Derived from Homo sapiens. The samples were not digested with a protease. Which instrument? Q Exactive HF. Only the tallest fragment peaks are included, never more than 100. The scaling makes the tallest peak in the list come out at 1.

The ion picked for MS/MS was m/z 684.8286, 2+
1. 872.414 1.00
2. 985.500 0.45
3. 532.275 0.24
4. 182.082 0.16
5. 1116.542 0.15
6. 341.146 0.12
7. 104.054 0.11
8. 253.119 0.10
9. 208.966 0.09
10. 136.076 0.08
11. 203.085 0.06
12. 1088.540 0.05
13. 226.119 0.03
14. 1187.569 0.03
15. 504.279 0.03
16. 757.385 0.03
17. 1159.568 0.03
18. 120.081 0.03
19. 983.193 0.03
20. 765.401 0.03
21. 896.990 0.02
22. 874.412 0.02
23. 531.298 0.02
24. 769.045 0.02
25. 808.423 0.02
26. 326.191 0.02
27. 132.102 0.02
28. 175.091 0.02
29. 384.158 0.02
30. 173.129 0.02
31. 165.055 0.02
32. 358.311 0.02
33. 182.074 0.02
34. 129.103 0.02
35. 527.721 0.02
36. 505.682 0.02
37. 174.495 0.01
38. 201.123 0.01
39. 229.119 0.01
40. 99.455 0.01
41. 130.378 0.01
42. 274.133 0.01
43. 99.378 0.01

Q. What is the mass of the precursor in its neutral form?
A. The calculation (m/z − 1.00728) × 2 returns 1367.643 Da.

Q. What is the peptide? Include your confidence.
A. RMLMPQDIMAY
Reliability: 99%
Alternatives: nothing close

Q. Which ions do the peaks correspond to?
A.
* 104.05 = immonium M
* 136.08 = immonium Y
* 175.09 = MA-CO internal
* 182.08 = y1
* 201.12 = DI-CO internal
* 203.09 = MA internal
* 226.12 = PQ internal
* 229.12 = DI internal
* 253.12 = y2
* 341.15 = PQD internal
* 384.16 = y3
* 504.28 = a4
* 532.28 = b4
* 757.39 = b6
* 872.41 = b7
* 985.50 = b8
* 1088.54 = a9
* 1116.54 = b9
* 1187.57 = b10

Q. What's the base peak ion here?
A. m/z 872.414 corresponds to b7, i.e. the first 7 residues (RMLMPQD), charge 1+.

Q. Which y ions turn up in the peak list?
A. y1, y2 and y3.

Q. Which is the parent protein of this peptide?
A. B-cell lymphoma 6 protein (BCL6, P41182), residues 147 to 157.